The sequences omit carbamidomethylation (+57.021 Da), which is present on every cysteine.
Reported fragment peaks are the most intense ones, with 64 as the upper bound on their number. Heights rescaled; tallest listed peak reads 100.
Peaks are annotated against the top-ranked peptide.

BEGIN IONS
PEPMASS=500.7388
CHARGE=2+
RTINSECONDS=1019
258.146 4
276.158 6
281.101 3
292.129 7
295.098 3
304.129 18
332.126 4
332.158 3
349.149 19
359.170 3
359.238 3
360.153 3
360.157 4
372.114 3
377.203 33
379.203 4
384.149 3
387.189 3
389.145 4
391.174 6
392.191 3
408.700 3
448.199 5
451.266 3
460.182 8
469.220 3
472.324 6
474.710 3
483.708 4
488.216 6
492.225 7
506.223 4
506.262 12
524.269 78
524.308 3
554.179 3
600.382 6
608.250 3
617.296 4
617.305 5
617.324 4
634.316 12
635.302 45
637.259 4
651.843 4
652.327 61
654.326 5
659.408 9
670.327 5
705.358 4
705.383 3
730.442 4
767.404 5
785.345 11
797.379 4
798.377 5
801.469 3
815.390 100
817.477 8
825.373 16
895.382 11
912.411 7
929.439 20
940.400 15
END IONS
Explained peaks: y2-H2O 258.146, int YQ 292.129, b3-NH3 332.126, b3 349.149, y3 377.203, b4-NH3 460.182, prec-NH3^2 492.225, int QFTE 506.223, y4-H2O 506.262, y4 524.269, y5-H2O 634.316, y5-NH3 635.302, y5 652.327, y6-H2O 797.379, y6 815.390, y7-NH3 912.411, y7 929.439
Peptide candidates:
1. ANYQFTEK [0.99]
PTMs: none | Molecular formula: C45H65N11O15 | Order not fixed by the main ion series: T6-K8

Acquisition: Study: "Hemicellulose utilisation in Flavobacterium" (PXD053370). The sample is from Flavobacterium sp. F52. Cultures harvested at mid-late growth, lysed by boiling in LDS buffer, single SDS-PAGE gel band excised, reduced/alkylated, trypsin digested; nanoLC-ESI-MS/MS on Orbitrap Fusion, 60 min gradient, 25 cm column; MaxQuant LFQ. Recorded for this sample: material: whole cells; medium: minimal A medium with glucose. Protease for the digest: trypsin. Measured on Orbitrap Fusion.